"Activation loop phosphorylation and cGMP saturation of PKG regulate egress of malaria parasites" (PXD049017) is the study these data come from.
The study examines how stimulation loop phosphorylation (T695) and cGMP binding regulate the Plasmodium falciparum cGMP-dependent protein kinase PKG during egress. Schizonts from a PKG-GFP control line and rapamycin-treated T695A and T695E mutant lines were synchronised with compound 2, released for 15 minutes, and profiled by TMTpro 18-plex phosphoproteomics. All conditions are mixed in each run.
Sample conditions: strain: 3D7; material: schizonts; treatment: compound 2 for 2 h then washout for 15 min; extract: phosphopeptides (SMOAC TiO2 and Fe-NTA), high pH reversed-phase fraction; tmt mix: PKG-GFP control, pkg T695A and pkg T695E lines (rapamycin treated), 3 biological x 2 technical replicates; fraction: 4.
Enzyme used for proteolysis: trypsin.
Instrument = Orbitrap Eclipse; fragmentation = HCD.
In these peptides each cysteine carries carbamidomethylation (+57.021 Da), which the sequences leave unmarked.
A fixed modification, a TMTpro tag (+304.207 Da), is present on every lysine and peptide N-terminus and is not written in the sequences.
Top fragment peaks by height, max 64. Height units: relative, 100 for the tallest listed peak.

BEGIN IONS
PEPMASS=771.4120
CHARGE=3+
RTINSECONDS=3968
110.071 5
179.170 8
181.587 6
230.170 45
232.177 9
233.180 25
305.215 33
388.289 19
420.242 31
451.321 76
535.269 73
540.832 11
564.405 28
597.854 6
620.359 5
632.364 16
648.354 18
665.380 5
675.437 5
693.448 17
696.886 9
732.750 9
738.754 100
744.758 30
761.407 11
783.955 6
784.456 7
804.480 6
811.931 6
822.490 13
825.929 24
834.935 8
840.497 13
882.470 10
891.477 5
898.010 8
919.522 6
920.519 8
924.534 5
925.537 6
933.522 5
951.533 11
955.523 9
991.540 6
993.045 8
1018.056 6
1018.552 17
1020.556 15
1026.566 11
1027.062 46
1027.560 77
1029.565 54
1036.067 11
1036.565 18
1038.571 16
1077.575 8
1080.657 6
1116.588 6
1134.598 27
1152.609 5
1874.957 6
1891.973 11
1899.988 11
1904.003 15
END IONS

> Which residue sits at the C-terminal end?
K (lysine).

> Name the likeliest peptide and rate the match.
- DDIKGGS[+79.9663]EEEIK (99%)

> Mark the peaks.
- 738.754: parent-H3PO4^3
- 451.321: y1
- 535.269: b2
- 305.215: cleaved tag
- 420.242: b1
- 564.405: y2
- 1134.598: y8-H3PO4
- 825.929: b10-H3PO4^2
- 648.354: b3
- 693.448: y3
- 632.364: b7-H3PO4^2
- 1020.556: y6-H3PO4
- 822.490: y4
- 840.497: y10-H3PO4^2
- 540.832: b4^2
- 951.533: y5
- 761.407: b9-H3PO4^2
- 882.470: b11-H3PO4^2
- 696.886: b8-H3PO4^2
- 1077.575: y7-H3PO4
- 898.010: y11-H3PO4^2
- 784.456: y9-H3PO4^2 13C
- 783.955: y9-H3PO4^2
- 1080.657: b4
- 597.854: b6^2
- 804.480: y4-H2O
- 675.437: y3-H2O
- 933.522: y5-H2O
- 620.359: a3

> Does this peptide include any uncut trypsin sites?
1 missed: after K4.

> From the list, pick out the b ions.
b1, b2, b3, b4 and b6.

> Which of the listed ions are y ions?
y1, y2, y3, y4 and y5.